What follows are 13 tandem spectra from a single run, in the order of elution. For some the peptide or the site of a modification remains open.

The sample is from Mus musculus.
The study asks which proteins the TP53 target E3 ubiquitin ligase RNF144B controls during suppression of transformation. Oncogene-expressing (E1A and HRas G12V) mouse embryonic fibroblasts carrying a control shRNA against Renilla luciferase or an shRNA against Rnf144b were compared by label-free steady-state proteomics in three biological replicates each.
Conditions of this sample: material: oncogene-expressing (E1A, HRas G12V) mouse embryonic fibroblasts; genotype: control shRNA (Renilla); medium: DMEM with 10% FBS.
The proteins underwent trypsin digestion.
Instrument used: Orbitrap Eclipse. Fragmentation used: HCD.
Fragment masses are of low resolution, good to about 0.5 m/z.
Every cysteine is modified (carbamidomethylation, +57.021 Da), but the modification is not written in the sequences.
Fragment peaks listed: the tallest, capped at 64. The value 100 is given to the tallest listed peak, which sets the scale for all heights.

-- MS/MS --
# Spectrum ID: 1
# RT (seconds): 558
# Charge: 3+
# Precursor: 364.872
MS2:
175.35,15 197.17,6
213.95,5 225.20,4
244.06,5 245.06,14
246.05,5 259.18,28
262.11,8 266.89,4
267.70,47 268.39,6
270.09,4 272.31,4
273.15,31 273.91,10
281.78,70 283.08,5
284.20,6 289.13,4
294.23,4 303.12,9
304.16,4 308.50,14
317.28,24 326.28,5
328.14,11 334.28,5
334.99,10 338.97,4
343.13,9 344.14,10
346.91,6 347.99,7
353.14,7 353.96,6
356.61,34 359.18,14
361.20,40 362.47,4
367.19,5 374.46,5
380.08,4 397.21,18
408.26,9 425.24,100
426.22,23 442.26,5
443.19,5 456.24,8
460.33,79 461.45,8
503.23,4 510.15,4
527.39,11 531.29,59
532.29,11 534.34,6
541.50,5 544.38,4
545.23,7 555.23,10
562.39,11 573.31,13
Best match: RGPNHAVVSR [99%]
Modifications: none | Species: Bos taurus
Fragment annotation:
262.11: y2+
361.20: y3+
460.33: y4+
531.29: y5+
334.99: y6++
425.24: b4+
562.39: b5+
281.78: b5++
317.28: b6++
408.26: b4-NH3+
245.06: b7+++ or y2-NH3+
359.18: p-H2O+++
426.22: b4+ isotope
461.45: y4+ isotope
532.29: y5+ isotope

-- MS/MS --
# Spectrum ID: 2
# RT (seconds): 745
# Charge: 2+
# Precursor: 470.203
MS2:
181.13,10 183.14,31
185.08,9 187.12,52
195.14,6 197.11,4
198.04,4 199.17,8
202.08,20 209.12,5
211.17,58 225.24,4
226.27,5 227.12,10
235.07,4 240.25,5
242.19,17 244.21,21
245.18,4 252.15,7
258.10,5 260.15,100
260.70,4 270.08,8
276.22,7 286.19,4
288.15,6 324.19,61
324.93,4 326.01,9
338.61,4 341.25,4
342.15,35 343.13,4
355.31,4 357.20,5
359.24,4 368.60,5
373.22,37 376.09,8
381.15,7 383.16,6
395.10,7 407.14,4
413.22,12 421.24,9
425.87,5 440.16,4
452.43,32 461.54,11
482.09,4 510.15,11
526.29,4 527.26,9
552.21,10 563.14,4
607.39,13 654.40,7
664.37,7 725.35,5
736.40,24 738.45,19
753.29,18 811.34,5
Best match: SNMGHPEPA [99%]
Modifications: none | Species: Mus musculus
Fragment annotation:
187.12: y2+
413.22: y4+
607.39: y6+
738.45: y7+
202.08: b2+
527.26: b5+
753.29: b7+
185.08: b2-NH3+
510.15: b5-NH3+
725.35: a7+
461.54: p-H2O++

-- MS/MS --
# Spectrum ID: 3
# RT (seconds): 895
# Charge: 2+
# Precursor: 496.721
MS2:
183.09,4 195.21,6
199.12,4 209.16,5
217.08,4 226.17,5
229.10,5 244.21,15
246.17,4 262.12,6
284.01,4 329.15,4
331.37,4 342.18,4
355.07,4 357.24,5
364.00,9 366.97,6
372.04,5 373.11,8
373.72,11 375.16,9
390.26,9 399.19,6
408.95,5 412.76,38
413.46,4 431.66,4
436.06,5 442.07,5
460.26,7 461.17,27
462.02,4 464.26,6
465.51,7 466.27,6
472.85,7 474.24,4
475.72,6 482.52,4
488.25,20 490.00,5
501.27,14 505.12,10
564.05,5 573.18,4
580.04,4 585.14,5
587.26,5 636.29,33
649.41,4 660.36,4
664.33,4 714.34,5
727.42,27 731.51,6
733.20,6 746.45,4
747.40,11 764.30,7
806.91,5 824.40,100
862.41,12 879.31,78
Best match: LN[Deamidated]QMDQDK [99%]
Modifications: deamidation on N2 | Species: Mus musculus
Fragment annotation:
262.12: y2+
390.26: y3+
505.12: y4+
636.29: y5+
764.30: y6+
879.31: y7+
229.10: b2+
357.24: b3+
373.11: y3-NH3+
373.72: y6-H2O++
585.14: b5-H2O+
714.34: b6-NH3+
329.15: a3+
244.21: y2-H2O+ or y4-H2O++

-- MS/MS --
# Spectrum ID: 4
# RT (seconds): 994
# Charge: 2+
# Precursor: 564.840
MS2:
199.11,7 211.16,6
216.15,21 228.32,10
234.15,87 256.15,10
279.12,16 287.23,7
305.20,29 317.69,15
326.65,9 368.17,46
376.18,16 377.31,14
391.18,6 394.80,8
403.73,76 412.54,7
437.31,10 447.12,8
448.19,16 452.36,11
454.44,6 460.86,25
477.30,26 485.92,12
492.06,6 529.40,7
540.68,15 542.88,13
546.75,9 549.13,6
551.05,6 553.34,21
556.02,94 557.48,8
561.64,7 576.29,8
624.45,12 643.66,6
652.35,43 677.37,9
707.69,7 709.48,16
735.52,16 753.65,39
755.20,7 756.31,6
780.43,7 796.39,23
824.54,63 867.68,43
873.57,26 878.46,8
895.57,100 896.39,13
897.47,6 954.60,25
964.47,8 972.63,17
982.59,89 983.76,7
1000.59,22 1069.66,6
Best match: RVPVTVTAASK [99%]
Modifications: none | Species: Mus musculus
Fragment annotation:
234.15: y2+
305.20: y3+
376.18: y4+
477.30: y5+
576.29: y6+
677.37: y7+
873.57: y9+
437.31: y9++
972.63: y10+
256.15: b2+
452.36: b4+
553.34: b5+
652.35: b6+
753.65: b7+
824.54: b8+
895.57: b9+
982.59: b10+
216.15: y2-H2O+
287.23: y3-H2O+
735.52: b7-H2O+
878.46: b9-NH3+
964.47: b10-H2O+
228.32: a2+
624.45: a6+
954.60: y10-H2O+ or a10+
556.02: p-H2O++
896.39: b9+ isotope
983.76: b10+ isotope

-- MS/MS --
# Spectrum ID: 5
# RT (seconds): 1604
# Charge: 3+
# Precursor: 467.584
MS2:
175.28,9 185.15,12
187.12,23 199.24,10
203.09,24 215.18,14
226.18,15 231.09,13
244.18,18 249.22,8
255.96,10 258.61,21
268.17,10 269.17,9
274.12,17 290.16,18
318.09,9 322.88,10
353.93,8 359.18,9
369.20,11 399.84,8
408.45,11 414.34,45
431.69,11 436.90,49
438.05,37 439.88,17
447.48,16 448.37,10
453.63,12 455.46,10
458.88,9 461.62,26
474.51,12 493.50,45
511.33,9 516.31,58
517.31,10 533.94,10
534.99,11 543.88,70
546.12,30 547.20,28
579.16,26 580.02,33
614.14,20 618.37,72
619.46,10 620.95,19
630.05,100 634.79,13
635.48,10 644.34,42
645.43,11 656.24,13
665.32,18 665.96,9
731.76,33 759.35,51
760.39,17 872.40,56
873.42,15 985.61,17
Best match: AATATILDKPEDR [99%]
Modifications: none | Species: Mus musculus
Fragment annotation:
290.16: y2+
516.31: y4+
258.61: y4++
644.34: y5+
322.88: y5++
759.35: y6+
872.40: y7+
436.90: y7++
985.61: y8+
493.50: y8++
543.88: y9++
630.05: y11++
665.32: y12++
244.18: b3+
614.14: b12++
511.33: b6-H2O+
461.62: p-H2O+++
517.31: y4+ isotope
645.43: y5+ isotope
760.39: y6+ isotope
873.42: y7+ isotope

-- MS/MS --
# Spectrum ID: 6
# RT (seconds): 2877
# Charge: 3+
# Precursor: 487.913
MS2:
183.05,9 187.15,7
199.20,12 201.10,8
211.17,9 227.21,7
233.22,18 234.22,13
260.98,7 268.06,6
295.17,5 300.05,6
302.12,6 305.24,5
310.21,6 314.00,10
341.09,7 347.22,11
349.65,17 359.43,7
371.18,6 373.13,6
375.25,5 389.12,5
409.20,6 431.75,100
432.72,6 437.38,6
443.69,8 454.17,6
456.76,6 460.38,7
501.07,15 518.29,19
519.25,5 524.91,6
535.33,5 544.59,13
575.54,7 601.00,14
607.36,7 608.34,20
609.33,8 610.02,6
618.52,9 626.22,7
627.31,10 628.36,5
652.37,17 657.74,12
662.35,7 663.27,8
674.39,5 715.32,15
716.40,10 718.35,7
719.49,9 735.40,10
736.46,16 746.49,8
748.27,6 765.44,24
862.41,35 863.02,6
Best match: FLLSHENLNMDK isolated at M+1 [50%] or KIEFPMPNEEAR isolated at M+1 [10%] or IPFPRDCGEELK isolated at M+1 [5%]
Another sequence also explains some of the peaks.
Fragment annotation (best match):
431.75: y7++
501.07: y8++
544.59: y9++
601.00: y10++
375.25: y3-H2O+
233.22: a2+
657.74: b11++ or y11++

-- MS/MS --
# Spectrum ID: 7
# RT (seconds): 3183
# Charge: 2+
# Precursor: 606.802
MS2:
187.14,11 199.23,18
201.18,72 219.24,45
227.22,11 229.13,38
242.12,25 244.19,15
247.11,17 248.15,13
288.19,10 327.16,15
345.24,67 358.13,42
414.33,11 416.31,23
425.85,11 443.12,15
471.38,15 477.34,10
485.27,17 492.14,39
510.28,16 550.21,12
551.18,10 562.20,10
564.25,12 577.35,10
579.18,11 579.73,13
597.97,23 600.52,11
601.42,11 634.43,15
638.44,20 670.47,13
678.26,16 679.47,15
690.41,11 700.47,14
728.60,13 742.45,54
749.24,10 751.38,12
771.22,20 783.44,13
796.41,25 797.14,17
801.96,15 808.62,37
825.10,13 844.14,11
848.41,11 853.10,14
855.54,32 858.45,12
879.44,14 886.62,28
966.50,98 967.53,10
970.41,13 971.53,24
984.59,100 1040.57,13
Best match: PMELYYAPTK [99%]
Modifications: none | Species: Mus musculus
Fragment annotation:
345.24: y3+
416.31: y4+
742.45: y6+
855.54: y7+
984.59: y8+
229.13: b2+
358.13: b3+
471.38: b4+
634.43: b5+
201.18: a2+
597.97: p-H2O++

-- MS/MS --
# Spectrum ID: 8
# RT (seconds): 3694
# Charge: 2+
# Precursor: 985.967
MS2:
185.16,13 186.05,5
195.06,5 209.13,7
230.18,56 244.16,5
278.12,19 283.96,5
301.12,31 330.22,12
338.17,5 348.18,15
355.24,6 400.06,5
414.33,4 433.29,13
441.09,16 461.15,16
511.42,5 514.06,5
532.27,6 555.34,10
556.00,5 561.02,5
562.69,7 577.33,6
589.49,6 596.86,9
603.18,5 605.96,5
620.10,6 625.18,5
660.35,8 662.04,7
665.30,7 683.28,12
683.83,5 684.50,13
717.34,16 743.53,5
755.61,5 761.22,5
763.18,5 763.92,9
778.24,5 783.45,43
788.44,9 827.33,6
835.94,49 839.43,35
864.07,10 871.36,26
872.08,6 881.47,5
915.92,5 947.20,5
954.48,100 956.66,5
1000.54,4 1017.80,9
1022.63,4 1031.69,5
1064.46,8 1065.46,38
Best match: TQAPSYLQQN[Deamidated]GVQNYMK [99%]
Modifications: deamidation on N10 | Species: Mus musculus
Fragment annotation:
278.12: y2+
441.09: y3+
555.34: y4+
683.28: y5+
839.43: y7+
954.48: y8+
605.96: y10++
835.94: y14++
230.18: b2+
301.12: b3+
761.22: b7+
665.30: y5-H2O+
1064.46: y9-H2O+
1065.46: y9-NH3+
743.53: b7-H2O+
1000.54: b9-NH3+
871.36: b8-H2O+ or y15++

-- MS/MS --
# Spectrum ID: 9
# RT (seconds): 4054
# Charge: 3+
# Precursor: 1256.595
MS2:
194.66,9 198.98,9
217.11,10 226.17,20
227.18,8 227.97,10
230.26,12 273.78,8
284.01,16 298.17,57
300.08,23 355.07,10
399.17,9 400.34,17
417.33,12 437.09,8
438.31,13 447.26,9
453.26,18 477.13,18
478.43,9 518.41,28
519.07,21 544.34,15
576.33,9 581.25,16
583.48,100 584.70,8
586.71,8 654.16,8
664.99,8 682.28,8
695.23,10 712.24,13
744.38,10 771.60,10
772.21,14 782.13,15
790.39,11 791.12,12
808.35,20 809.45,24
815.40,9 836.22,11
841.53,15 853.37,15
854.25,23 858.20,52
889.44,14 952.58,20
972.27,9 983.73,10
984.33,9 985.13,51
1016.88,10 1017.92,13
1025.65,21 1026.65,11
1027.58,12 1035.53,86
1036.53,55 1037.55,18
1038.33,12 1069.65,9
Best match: TDTVPNPQPNSGTAPSTEEVQPEAPGEPPEEPPELK isolated at M+2 [90%]
Modifications: none | Species: Mus musculus
Fragment annotation:
583.48: y5+
712.24: y6+
841.53: y7+
1035.53: y9+
217.11: b2+
417.33: b4+
853.37: b8+
300.08: b3-H2O+
399.17: b4-H2O+
1036.53: y9+ isotope

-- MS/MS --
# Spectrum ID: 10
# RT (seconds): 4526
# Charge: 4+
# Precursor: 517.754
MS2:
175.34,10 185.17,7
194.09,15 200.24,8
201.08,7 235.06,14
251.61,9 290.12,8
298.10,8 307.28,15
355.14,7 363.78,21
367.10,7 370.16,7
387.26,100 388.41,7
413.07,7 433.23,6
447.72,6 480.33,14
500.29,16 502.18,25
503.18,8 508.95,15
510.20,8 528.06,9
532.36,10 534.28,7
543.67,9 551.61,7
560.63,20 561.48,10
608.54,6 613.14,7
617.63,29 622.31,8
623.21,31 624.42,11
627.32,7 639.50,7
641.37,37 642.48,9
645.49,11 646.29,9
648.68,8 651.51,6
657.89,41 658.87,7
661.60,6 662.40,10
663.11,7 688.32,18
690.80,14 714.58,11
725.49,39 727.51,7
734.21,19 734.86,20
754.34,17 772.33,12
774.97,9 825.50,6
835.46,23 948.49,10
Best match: N[Deamidated]GMHSLIATGHLFSVDPDR [90%]
Modifications: deamidation on N1 | Species: Mus musculus
Fragment annotation:
290.12: y2+
387.26: y3+
194.09: y3++
502.18: y4+
251.61: y4++
688.32: y6+
835.46: y7+
948.49: y8+
622.31: y11++
657.89: y12++
714.58: y13++
641.37: b6+
754.34: b7+
825.50: b8+
617.63: b12++
690.80: b13++
370.16: y3-NH3+
534.28: y9-H2O++
623.21: b6-H2O+
725.49: b14-H2O++
774.97: b15-H2O++
543.67: y9++ or y15+++
388.41: y3+ isotope
503.18: y4+ isotope
642.48: b6+ isotope

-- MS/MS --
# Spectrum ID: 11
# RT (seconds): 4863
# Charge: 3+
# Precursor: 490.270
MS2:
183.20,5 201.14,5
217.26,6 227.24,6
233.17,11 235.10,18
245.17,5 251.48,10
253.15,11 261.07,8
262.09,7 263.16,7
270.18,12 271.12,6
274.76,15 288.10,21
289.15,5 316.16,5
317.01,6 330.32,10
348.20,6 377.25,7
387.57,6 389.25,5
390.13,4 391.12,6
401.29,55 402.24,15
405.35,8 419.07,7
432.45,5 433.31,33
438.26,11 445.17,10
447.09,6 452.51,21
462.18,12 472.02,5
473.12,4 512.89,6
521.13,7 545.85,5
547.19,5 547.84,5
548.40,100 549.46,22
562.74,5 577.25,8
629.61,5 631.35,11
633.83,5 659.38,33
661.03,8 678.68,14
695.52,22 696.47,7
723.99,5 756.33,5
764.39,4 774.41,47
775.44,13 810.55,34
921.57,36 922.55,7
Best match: IRYPEN[Deamidated]FFLLR [99%]
Modifications: deamidation on N6 | Species: Mus musculus
Fragment annotation:
288.10: y2+
401.29: y3+
201.14: y3++
548.40: y4+
274.76: y4++
695.52: y5+
348.20: y5++
810.55: y6+
678.68: y10++
270.18: b2+
433.31: b3+
659.38: b5+
330.32: b5++
774.41: b6+
921.57: b7+
253.15: b2-NH3+
405.35: a3+
402.24: y3+ isotope
549.46: y4+ isotope
696.47: y5+ isotope
775.44: b6+ isotope
922.55: b7+ isotope

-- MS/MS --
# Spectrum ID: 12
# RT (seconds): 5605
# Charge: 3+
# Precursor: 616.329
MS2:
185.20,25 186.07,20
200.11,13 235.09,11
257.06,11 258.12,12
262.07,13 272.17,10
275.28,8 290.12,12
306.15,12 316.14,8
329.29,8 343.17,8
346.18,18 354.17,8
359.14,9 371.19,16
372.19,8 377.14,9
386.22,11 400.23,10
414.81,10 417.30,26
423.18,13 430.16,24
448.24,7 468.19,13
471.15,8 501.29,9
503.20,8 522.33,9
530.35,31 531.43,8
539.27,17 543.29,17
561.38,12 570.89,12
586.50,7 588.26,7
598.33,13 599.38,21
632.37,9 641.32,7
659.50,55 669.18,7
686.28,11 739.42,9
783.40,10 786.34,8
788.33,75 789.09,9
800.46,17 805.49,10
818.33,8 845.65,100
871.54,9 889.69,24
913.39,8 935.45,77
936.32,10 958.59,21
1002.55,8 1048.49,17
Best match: ALSFAAAQELWELAAQK [99%]
Modifications: none | Species: Mus musculus
Fragment annotation:
275.28: y2+
346.18: y3+
417.30: y4+
530.35: y5+
845.65: y7+
958.59: y8+
788.33: y14++
185.20: b2+
272.17: b3+
561.38: b6+
632.37: b7+
889.69: b9+
1002.55: b10+
258.12: y2-NH3+
400.23: y4-NH3+
641.32: y6-H2O+
543.29: b6-H2O+
659.50: y6+ or b12++
531.43: y5+ isotope

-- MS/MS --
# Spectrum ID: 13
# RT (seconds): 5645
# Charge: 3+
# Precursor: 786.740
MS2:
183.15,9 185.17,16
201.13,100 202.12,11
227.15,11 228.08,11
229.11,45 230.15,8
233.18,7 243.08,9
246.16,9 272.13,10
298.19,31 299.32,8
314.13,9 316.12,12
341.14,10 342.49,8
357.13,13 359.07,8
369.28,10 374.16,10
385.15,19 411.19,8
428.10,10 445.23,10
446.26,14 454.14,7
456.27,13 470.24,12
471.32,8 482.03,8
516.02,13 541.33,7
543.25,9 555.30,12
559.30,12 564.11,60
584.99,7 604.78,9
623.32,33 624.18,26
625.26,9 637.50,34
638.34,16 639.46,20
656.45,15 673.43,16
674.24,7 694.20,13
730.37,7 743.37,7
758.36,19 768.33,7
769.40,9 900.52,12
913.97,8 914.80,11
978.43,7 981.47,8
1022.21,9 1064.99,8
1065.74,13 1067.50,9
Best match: DLSSAEAILALFPEN[Deamidated]FHQNLK [70%] or DLSSAEAILALFPENFHQNLK isolated at M+1 [5%]
Deamidation and a 13C precursor both add about 1 Da.
Fragment annotation (best match):
374.16: y3+
639.46: y5+
516.02: y8++
564.11: y9++
637.50: y10++
730.37: y12++
978.43: y17++
1022.21: y18++
1065.74: y19++
229.11: b2+
316.12: b3+
900.52: b9+
543.25: b11++
768.33: y6-H2O+
298.19: b3-H2O+
385.15: b4-H2O+
456.27: b5-H2O+
201.13: a2+
446.26: a5+
769.40: b8-H2O+ or y6-NH3+